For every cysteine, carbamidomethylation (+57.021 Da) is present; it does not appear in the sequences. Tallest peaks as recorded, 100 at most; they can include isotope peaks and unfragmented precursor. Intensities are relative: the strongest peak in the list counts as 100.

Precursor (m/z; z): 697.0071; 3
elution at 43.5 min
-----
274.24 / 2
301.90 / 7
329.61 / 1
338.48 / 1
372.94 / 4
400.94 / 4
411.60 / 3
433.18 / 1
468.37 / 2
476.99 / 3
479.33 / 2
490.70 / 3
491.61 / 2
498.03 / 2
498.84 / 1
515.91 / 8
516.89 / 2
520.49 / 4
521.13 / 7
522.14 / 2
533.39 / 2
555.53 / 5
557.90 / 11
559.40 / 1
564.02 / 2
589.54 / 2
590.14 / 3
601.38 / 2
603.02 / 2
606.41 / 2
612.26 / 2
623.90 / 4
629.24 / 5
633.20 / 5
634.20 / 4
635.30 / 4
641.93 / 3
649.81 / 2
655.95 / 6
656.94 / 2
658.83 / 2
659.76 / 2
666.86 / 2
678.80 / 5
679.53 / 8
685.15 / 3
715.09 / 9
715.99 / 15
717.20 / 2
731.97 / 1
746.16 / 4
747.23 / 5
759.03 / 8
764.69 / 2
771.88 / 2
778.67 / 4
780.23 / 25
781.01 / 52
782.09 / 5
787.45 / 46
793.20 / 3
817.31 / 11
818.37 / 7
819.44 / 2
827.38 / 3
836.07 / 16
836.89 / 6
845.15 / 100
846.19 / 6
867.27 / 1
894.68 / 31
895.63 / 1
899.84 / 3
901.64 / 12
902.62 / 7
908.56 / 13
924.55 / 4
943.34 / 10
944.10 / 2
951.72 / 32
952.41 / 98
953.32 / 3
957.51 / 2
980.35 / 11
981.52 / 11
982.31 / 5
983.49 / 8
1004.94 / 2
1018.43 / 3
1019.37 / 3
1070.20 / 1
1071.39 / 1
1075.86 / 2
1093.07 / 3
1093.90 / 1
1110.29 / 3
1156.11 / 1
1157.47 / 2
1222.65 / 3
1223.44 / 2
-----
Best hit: SVDVDGSPFDIGGGHFLDVR
Reliability: 0.99
Error: +3.9 ppm; Intensity explained: 46%; Bond coverage: 9 of 19; Protein's organism: Trichococcus patagoniensis; Order taken from the database: S1-V2, F9-G13, G14-D18, V19-R20
Peak labels: b11-H2O^2+ or y16-H2O^3+ (557.90), b13^2+ (623.90), y12^2+ (666.86), y13^2+ (715.09), y14^2+ (759.03), y15^2+ (787.45), y16-H2O^2+ (836.07), y16^2+ (845.15), y17^2+ (894.68), b18^2+ (908.56), y18-H2O^2+ or y18-NH3^2+ (943.34), y18^2+ (952.41)

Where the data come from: The origin of the sample is Trichococcus patagoniensis. Conditions of this sample: strain: DSM 18806T; material: cells; treatment: growth at 30 °C; extract: French press lysate, in-gel tryptic digest; fraction: gel slice b. The enzyme used for digestion was trypsin. Instrument and fragmentation method: LTQ Orbitrap, CID. Fragment m/z values are accurate only to about 0.5.